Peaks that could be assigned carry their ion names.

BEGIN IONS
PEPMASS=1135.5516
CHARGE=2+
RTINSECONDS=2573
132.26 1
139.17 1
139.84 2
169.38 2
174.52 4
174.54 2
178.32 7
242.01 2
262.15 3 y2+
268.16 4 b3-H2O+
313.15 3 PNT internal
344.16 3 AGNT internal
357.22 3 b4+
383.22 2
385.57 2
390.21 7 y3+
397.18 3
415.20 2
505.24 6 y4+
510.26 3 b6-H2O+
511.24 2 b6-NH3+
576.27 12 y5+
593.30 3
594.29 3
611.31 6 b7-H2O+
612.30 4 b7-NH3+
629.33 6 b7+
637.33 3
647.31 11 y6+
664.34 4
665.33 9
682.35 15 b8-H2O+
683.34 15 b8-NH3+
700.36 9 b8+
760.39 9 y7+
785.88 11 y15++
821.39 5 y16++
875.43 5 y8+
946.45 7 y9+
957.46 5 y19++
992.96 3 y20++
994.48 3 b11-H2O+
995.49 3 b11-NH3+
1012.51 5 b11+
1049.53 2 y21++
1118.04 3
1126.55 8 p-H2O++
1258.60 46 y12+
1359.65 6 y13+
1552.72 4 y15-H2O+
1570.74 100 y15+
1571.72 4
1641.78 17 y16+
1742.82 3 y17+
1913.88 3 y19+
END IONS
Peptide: ATLAGNTAPNTPSQADLAADQSR
Match probability: 99%
Chemical formula: C92H152N30O37; Calculated mass: 2269.0935 Da; Cleavages seen: 16 of 22; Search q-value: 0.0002; Neutral mass: 2269.089 Da; Order not shown by the fragments: A1-T2, G5-N6, P9-N10, P12-Q14, S22-R23

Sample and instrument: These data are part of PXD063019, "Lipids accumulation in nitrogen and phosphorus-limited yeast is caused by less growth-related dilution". Species listed for the study: Yarrowia lipolytica and Rhodotorula toruloides. Sample conditions: strain: IFO0880; material: cells; method: label-free data-dependent acquisition, Orbitrap Fusion Lumos. Proteolytic enzyme: trypsin. Fragment ions were generated by HCD.